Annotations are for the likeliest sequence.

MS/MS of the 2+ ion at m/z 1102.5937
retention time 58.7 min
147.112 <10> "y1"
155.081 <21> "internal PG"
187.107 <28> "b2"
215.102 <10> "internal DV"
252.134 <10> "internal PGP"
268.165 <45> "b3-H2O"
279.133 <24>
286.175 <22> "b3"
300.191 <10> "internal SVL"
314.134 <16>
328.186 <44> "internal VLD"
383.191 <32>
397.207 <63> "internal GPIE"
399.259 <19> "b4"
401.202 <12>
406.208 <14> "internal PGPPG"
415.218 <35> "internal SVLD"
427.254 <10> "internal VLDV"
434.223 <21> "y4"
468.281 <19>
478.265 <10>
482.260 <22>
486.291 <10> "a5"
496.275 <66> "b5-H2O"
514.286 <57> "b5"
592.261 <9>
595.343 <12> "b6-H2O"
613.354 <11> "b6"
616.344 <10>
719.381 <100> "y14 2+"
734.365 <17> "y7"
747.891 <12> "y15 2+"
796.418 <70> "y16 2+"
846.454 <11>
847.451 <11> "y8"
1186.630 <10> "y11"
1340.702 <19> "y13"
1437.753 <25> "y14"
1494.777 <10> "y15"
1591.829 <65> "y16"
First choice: VSVLDVPGPPGPIEISNVSAEK
Conf.: secure, 99%
Mods: none; Formula: C98H162N24O33; Precursor mass error: -0.3 ppm; Explained intensity: 84%; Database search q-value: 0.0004; Source protein: Titin (Ttn, A2ASS6); Observed mass: 2203.173 Da; Residues the ladder does not order: V1-S2, P10-G11, P12-E14, S16-V18, S19-E21

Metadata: The sample derives from Mus musculus. Recorded for this sample: treatment: pulsed SILAC heavy lysine diet. For digestion, trypsin was used. Fragmentation type: HCD.